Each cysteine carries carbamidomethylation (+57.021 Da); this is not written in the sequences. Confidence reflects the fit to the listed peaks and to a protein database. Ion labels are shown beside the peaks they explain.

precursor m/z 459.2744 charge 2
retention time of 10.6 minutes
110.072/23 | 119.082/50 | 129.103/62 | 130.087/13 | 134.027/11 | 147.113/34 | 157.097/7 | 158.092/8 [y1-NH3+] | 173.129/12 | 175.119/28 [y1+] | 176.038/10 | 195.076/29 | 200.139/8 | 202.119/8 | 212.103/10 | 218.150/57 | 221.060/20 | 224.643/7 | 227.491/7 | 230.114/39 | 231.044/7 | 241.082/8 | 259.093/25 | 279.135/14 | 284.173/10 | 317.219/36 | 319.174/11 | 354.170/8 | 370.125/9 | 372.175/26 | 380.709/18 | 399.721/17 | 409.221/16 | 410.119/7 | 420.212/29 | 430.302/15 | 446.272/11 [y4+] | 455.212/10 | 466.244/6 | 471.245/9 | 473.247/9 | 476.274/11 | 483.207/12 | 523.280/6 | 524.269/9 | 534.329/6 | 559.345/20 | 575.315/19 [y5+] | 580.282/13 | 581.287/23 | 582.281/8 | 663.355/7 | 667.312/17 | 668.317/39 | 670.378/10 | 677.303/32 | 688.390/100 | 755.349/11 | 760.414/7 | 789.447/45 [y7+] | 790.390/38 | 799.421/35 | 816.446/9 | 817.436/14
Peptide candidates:
- KTLEAISR (99%)
Molecular formula: C39H72N12O13
Calculated monoisotopic mass: 916.5342 Da
Mass error: +0.1 ppm
Explained intensity: 9%
Source protein: Medium-chain acyl-CoA ligase ACSF2, mitochondrial (ACSF2, Q17QJ1)
Protein positions: 340-347
Protein's organism: Bos taurus
Precursor neutral mass: 916.534 Da

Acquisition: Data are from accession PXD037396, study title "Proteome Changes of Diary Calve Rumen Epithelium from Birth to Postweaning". Organism: Bos taurus. The protease here was trypsin. Fragmentation was carried out by HCD, with Q Exactive HF as the instrument.